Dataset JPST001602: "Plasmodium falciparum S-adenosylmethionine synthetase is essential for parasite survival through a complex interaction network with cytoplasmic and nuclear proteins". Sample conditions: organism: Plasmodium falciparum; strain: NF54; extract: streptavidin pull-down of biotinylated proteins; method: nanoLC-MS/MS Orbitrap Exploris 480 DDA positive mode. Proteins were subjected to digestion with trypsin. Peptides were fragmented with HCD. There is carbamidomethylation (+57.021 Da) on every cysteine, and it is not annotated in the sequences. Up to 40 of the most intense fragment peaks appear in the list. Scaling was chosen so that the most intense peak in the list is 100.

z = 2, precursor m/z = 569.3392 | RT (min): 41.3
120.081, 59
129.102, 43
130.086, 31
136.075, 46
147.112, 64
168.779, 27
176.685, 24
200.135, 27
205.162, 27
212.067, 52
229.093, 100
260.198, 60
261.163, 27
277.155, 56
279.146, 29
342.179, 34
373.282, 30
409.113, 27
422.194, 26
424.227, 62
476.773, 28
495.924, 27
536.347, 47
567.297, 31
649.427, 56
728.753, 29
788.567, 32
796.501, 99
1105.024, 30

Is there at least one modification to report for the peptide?
No, nothing to report.

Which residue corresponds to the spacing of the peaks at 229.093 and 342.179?
The gap comes to 113.086. The residue that fits is leucine or isoleucine (L/I), residue mass 113.084.

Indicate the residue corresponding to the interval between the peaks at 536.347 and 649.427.
The interval measures 113.080 and matches leucine or isoleucine (L/I), residue mass 113.084.

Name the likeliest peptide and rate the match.
NNLFLYILK
P(correct): 99%

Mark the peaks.
229.09 [b_2] | 796.50 [y_6] | 147.11 [y_1] | 424.23 [int. FLY] | 260.20 [y_2] | 120.08 [immonium F] | 277.16 [int. LY] | 649.43 [y_5] | 212.07 [b_2-NH3] | 536.35 [y_4] | 136.08 [immonium Y] | 129.10 [y_1-H2O] | 342.18 [b_3] | 130.09 [y_1-NH3] | 373.28 [y_3] | 261.16 [int. LF]

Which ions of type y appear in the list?
y1, y2, y3, y4, y5 and y6.